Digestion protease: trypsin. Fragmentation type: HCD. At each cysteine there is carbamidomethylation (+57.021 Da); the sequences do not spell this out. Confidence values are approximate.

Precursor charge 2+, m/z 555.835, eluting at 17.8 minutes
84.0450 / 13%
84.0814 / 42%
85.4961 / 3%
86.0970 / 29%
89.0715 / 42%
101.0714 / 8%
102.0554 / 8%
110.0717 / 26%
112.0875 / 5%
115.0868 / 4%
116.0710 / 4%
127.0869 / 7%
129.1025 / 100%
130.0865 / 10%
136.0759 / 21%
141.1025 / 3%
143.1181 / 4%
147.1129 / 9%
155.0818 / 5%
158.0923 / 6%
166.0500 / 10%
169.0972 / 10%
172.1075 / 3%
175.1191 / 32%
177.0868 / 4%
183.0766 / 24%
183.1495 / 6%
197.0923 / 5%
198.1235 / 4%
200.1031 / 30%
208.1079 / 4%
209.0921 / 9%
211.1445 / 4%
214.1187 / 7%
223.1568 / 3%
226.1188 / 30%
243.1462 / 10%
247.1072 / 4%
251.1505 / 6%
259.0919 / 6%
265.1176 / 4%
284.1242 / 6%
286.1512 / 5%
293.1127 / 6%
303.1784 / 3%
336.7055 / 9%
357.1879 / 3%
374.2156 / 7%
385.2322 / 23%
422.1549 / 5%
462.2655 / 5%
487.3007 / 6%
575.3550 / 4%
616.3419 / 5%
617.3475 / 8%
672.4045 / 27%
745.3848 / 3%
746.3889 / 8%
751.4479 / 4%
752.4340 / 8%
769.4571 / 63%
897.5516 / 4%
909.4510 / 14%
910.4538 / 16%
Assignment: VNKPPLSLSR (moderate) or VNKPPISLSR (very weak)
The sequence fits with Ile and with Leu.
Fragment assignments under the best match: 769.4571 y_7 | 84.0814 imm. K-NH3 | 175.1191 y_1 | 86.0970 imm. L/I | 672.4045 y_6 | 385.2322 y_7++ | 336.7055 y_6++ | 752.4340 y_7-NH3 | 214.1187 b_2 | 158.0923 y_1-NH3 | 197.0923 b_2-NH3 | 112.0875 imm. R-NH3 | 462.2655 y_4 | 897.5516 y_8 | 751.4479 y_7-H2O | 575.3550 y_5
Likely interfering peptide: AQYEEIAQR [z=2] - 200.1031 b_2 | 303.1784 y_2 | 374.2156 y_3 | 487.3007 y_4 | 616.3419 y_5 | 745.3848 y_6